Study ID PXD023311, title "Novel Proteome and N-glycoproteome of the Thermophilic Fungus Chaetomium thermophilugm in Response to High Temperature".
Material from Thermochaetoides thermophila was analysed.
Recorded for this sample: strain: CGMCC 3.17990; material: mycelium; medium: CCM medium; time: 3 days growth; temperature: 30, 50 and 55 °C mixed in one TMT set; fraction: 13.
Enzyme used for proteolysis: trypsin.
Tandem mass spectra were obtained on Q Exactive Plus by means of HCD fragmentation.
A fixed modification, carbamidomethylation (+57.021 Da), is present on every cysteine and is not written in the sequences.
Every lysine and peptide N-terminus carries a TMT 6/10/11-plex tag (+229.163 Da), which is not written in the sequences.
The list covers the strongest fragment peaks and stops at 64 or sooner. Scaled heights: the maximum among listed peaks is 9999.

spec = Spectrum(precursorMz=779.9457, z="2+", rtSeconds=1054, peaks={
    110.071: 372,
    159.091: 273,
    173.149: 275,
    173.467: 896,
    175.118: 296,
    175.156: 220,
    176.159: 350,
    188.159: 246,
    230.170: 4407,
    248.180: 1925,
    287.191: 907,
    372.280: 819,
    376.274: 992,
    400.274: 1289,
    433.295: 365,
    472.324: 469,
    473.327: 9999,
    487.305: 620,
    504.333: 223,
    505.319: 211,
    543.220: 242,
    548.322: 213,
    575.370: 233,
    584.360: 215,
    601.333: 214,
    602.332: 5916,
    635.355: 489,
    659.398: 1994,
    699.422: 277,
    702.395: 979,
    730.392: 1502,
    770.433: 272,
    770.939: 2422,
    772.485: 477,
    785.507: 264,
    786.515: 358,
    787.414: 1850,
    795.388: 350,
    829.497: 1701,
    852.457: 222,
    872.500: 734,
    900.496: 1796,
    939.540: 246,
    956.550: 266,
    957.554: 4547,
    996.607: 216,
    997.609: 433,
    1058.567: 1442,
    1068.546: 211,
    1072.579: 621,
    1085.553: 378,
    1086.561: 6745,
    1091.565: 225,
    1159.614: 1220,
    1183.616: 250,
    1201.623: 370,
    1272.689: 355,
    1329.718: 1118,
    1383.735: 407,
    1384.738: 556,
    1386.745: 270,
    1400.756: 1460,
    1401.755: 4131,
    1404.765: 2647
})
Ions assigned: [(376.274, "y(1)"), (473.327, "y(2)"), (829.497, "y(6)"), (957.554, "y(8)"), (1072.579, "y(9)"), (1159.614, "y(10)"), (1272.689, "y(11)"), (287.191, "b(1)"), (400.274, "b(2)"), (487.305, "b(3)"), (602.332, "b(4)"), (730.392, "b(6)"), (787.414, "b(7)"), (900.496, "b(8)"), (1086.561, "b(10)"), (1183.616, "b(11)"), (584.360, "y(3)-H2O"), (939.540, "y(8)-H2O"), (1068.546, "b(10)-H2O"), (372.280, "a(2)"), (702.395, "a(6)"), (872.500, "a(8)"), (1058.567, "a(10)"), (770.939, "p-H2O²⁺"), (230.170, "tag ion")]
Top candidate: GLSDGAGLGEPK
Posterior probability: 99%
PTMs: only the fixed ones
Monoisotopic mass: 1557.8768 Da
Mass error: +0.0 ppm
Intensity explained: 68%
Bonds covered: 9 of 11
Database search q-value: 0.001
Protein: Glucoamylase (CTHT_0002240, G0RZA2)
Residues: 164-175
Species: Chaetomium thermophilum
Termini: one end was not made by the enzyme
Residues whose order the peaks leave open: G5-A6, G9-E10